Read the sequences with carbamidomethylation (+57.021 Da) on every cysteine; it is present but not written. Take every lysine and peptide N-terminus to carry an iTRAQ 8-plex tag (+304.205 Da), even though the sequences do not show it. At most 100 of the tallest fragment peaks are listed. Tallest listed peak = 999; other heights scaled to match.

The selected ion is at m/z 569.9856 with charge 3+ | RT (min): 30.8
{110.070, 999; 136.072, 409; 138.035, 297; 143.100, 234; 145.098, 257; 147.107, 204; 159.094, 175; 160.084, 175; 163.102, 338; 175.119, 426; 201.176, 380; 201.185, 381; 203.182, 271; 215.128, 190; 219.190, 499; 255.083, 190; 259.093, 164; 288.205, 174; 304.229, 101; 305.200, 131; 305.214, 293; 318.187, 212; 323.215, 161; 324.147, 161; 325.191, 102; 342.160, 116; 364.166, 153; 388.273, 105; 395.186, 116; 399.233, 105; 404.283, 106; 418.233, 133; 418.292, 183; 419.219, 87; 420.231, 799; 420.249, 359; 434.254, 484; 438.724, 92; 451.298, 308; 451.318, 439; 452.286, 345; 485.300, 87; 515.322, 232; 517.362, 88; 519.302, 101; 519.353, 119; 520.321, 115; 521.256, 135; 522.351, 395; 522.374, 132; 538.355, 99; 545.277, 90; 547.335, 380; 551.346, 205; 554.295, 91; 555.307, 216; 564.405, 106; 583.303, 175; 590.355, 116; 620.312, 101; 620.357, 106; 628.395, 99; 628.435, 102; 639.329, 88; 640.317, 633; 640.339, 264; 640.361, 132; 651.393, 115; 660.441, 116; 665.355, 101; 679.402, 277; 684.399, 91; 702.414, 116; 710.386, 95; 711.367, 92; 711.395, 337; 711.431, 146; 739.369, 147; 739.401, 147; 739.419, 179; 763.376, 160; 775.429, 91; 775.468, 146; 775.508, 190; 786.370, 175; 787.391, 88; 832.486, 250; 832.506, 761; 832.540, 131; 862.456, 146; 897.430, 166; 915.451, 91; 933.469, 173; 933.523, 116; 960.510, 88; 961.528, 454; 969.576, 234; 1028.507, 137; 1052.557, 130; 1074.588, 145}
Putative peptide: DYGVHGFIVQLR (0.99)
Modifications: only the fixed ones; Molecular formula: C72[13C]7H122N21[15N]O20; Theoretical neutral mass: 1706.9411 Da; Mass error: -3.6 ppm; Backbone bonds with an ion: 8 of 11; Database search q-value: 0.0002; Neutral mass: 1706.935 Da; Residues the ladder does not order: D1-Y2, F7-I8, V9-Q10
Peak assignments: 110.070 immonium H, 175.119 y1, 288.205 y2, 305.214 cleaved tag, 399.233 y3-NH3, 438.724 b5++, 515.322 y4, 555.307 a2, 583.303 b2, 640.317 b3, 711.395 a4, 739.401 b4, 775.468 y6, 832.506 y7, 915.451 b6-H2O, 933.469 b6, 969.576 y8

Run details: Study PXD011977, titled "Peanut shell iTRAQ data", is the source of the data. Sample: Arachis hypogaea. The sample: run type: fraction series; material: shell; extract: high-pH reversed-phase peptide fraction; itraq channels: mixed treatment conditions. The protein sample was treated with trypsin for digestion. Mass spectrometer: TripleTOF 5600.